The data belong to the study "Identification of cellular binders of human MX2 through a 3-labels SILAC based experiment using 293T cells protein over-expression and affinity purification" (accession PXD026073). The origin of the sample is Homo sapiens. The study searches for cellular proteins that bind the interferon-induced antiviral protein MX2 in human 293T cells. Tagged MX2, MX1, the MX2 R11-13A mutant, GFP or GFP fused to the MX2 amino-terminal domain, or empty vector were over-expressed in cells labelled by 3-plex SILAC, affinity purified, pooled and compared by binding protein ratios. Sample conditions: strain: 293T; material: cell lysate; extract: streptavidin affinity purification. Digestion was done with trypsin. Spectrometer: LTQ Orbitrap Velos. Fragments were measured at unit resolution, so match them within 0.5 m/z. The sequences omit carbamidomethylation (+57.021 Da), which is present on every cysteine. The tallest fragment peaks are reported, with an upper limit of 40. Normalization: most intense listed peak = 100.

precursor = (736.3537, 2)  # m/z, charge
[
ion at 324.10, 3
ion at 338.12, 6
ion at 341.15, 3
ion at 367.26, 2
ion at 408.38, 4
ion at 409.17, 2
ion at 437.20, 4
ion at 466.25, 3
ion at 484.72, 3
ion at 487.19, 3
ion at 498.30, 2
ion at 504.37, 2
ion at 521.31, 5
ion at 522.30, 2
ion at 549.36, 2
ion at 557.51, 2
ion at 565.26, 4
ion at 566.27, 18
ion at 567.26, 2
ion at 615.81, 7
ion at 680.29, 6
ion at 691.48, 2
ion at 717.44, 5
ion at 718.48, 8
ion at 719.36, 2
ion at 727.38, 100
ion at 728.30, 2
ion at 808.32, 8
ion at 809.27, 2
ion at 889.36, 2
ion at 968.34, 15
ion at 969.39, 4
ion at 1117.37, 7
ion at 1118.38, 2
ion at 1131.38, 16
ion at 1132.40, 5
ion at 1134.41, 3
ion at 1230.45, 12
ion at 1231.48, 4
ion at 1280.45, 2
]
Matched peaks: 338.12 is y2+, 437.20 is y3+, 565.26 is y4+, 680.29 is y5+, 808.32 is y6+, 968.34 is y7+, 484.72 is y7++, 1131.38 is y8+, 566.27 is y8++, 1230.45 is y9+, 615.81 is y9++, 341.15 is b3+, 1134.41 is b9+, 324.10 is b3-NH3+, 487.19 is b4-NH3+, 889.36 is b7-H2O+, 1117.37 is b9-NH3+, 1280.45 is b10-NH3+, 727.38 is parent-H2O++, 809.27 is y6+ M+1, 969.39 is y7+ M+1, 1118.38 is b9-NH3+ M+1, 1132.40 is y8+ M+1, 1231.48 is y9+ M+1
Peptide: QIVYCQDQVYR (confidence 99%)
Mods: only the fixed ones
Chemical formula: C64H98N18O20S
Monoisotopic mass: 1470.6925 Da
Protein's organism: Homo sapiens
Observed mass: 1470.693 Da
Residues whose order the peaks leave open: Q1-I2, Y10-R11